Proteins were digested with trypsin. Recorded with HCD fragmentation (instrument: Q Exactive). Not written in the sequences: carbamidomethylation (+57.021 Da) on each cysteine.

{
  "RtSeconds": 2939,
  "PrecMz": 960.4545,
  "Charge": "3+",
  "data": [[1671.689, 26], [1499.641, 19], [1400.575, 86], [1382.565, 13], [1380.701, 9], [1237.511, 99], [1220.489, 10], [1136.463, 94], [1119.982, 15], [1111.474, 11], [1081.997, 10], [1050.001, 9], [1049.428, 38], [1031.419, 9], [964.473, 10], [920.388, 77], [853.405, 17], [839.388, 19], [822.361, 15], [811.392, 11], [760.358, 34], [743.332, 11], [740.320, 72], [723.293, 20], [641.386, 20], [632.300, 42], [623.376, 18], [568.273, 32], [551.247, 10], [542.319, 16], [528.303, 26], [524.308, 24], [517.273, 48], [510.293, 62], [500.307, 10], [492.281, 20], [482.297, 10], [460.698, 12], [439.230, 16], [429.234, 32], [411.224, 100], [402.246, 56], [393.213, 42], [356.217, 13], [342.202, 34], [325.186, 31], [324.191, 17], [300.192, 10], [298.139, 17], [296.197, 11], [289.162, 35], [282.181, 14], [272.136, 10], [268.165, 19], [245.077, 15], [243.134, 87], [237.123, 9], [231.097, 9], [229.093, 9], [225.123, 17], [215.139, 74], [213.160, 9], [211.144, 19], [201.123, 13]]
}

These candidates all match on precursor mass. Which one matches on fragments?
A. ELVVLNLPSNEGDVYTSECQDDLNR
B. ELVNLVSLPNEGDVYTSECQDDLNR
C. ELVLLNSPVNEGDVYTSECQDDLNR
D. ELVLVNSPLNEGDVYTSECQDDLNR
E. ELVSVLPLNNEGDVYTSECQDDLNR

E - ELVSVLPLNNEGDVYTSECQDDLNR. Matched fragment ions of the b and y series: 16 for A, 16 for B, 16 for C, 16 for D and 20 for E.

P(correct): 0.99
Explained peaks: 289.162 [y2]; 402.246 [y3]; 517.273 [y4]; 632.300 [y5]; 760.358 [y6]; 920.388 [y7]; 460.698 [y7++]; 1049.428 [y8]; 1136.463 [y9]; 1237.511 [y10]; 1400.575 [y11]; 1499.641 [y12]; 1671.689 [y14]; 1119.982 [y19++]; 243.134 [b2]; 342.202 [b3]; 429.234 [b4]; 528.303 [b5]; 641.386 [b6]; 1380.701 [b13]; 272.136 [y2-NH3]; 743.332 [y6-NH3]; 1031.419 [y8-H2O]; 1220.489 [y10-NH3]; 1382.565 [y11-H2O]; 1111.474 [y19-NH3++]; 225.123 [b2-H2O]; 324.191 [b3-H2O]; 411.224 [b4-H2O]; 510.293 [b5-H2O]; 623.376 [b6-H2O]; 215.139 [a2]; 500.307 [a5]; 211.144 [internal LP]; 213.160 [internal LV]; 229.093 [internal NN]; 282.181 [internal LVS-H2O]; 300.192 [internal LVS]; 325.186 [internal PLN]; 439.230 [internal PLNN]; 568.273 [internal PLNNE]